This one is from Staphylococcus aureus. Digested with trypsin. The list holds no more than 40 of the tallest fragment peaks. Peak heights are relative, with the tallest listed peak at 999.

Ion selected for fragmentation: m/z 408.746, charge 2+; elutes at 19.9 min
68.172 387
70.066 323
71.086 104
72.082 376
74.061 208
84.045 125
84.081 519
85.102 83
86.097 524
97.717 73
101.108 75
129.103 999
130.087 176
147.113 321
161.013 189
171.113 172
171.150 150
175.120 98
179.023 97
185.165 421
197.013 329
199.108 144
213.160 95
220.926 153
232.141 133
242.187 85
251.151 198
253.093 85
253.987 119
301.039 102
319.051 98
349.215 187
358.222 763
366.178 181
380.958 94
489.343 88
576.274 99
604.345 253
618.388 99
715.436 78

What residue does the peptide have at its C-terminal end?
Lysine [K].

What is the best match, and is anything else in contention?
TPETLKK
Match confidence: high, 99%

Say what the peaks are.
70.066 → imm P
74.061 → a1
84.045 → imm E-H2O
84.081 → imm K-NH3
86.097 → imm L/I
101.108 → imm K
129.103 → y1-H2O
130.087 → y1-NH3
147.113 → y1
171.113 → a2
199.108 → b2
349.215 → y6-H2O 2+
358.222 → y6 2+
489.343 → y4
618.388 → y5
715.436 → y6

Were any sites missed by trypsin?
Count: 1. Location: after K6.

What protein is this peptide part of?
Aminoacyltransferase FemB (femB, P0A0A8), residues 168 to 174; the same sequence is also encoded elsewhere (other genes: 1).

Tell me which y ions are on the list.
y1, y4, y5 and y6.